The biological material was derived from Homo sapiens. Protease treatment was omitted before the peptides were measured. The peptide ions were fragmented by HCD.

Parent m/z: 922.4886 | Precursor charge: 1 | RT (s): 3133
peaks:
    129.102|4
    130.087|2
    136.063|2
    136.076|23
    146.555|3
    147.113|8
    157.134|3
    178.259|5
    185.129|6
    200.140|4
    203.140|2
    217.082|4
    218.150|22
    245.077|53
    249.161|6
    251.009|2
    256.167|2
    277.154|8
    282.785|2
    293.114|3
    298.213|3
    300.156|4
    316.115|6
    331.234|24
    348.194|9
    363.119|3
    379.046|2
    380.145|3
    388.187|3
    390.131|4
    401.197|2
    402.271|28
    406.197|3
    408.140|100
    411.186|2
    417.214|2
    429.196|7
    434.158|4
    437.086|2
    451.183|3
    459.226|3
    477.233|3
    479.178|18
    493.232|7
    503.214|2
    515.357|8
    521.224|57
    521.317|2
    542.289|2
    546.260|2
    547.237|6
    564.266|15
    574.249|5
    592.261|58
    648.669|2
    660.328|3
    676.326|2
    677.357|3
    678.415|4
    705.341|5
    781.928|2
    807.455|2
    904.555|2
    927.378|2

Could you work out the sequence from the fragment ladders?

A precursor at m/z 922.4886 with charge 1+ means a neutral mass of 921.481 Da.

With water plus a proton (19.018) as the starting point, the y ladder from the C-terminus reads:
y1 147.113: +128.095 = K
y2 218.150: +71.037 = A
y3 331.234: +113.084 = L/I
y4 402.271: +71.037 = A
y5 515.357: +113.086 = L/I
y6 678.415: +163.058 = Y
y7 807.455: +129.040 = E
Remainder from the last y ion to MH+: 115.03 = D

From the N-terminus, the b series, with one proton (1.007) as its origin:
b2 245.077: +244.070 = a gap consistent with D + E, or M(+15.99) + P
b3 408.140: +163.063 = Y
b4 521.224: +113.084 = L/I
b5 592.261: +71.037 = A
b6 705.341: +113.080 = L/I
From the last b ion to the whole peptide (MH+ - H2O): 199.14 = a gap consistent with A + K

Peptide: DEYIAIAK | calculated mass: 921.481 Da. These steps cannot tell L from I.

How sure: 0.99
Fragment matches: 408.140 (b3), 592.261 (b5), 521.224 (b4), 245.077 (b2), 402.271 (y4), 331.234 (y3), 136.076 (immonium Y), 218.150 (y2), 564.266 (a5), 348.194 (internal YIA), 147.113 (y1), 515.357 (y5), 277.154 (internal YI), 493.232 (a4), 185.129 (internal IA), 249.161 (internal YI-28), 574.249 (b5-18), 705.341 (b6), 129.102 (y1-18), 217.082 (a2), 678.415 (y6), 200.140 (y2-18), 388.187 (internal EYI-18), 293.114 (internal EY), 477.233 (internal EYIA), 157.134 (internal IA-28), 406.197 (internal EYI), 298.213 (internal IAI), 380.145 (a3), 807.455 (y7), 503.214 (b4-18), 256.167 (internal AIA)